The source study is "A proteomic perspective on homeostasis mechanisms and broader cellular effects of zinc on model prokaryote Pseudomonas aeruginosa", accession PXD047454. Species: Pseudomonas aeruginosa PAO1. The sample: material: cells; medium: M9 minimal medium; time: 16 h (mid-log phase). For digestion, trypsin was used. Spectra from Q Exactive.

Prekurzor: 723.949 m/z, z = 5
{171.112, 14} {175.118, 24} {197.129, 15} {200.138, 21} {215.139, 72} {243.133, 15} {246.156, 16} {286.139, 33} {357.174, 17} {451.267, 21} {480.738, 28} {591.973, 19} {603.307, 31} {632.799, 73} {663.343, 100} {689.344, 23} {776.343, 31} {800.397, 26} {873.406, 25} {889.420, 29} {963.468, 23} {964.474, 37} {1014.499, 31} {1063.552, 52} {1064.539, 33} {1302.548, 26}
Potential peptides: {"ELGIEHGLMTTIHAYTNDQNLSDVYHPDLYR": "90%"}
PTMs: none | Explained intensity: 47% | Cleavages seen: 8 of 30 | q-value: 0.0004 | Source protein: Glyceraldehyde-3-phosphate dehydrogenase (gap, P27726) | Residues: 169-199 | Taxon: Pseudomonas aeruginosa | Precursor neutral mass: 3614.709 Da
Assigned peaks: 663.343 [y(5)], 632.799 [y(10)^2+], 215.139 [a(2)], 800.397 [y(6)], 175.118 [y(1)], 689.344 [y(11)^2+], 963.468 [y(7)], 451.267 [y(3)], 243.133 [b(2)], 171.112 [internal LG]